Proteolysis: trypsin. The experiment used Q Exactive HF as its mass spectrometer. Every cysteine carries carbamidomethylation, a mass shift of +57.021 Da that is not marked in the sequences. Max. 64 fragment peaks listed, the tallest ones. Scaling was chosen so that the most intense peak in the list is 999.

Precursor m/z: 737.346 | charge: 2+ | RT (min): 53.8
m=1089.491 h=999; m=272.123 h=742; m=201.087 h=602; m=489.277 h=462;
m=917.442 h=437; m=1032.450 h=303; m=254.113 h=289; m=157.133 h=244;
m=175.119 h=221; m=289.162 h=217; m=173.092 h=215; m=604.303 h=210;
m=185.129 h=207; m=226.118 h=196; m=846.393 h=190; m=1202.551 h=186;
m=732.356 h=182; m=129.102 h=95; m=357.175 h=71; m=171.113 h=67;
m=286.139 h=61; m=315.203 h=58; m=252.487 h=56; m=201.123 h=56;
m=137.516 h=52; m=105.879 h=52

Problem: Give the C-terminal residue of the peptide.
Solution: The residue is arginine (R).

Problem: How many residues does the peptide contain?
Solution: 14 residues in total.

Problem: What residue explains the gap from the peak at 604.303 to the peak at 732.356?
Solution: Observed 128.053, residue mass 128.059, matched to glutamine (Q).

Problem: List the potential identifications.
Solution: EAALGDANQDSINR (prob. 99%)

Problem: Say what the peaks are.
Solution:
mz,ion
157.133,int AL-CO
171.113,int LG
173.092,a2
175.119,y1
185.129,int AL
201.087,b2
201.123,int SI
254.113,b3-H2O
272.123,b3
286.139,int LGD
289.162,y2
357.175,int ALGD
489.277,y4
604.303,y5
732.356,y6
917.442,y8
1089.491,y10

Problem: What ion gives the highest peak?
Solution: That's y10 at m/z 1089.491, in other words the last 10 residues (GDANQDSINR), charge 1+.

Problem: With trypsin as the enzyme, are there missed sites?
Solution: None.

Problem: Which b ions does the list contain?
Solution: b2 and b3.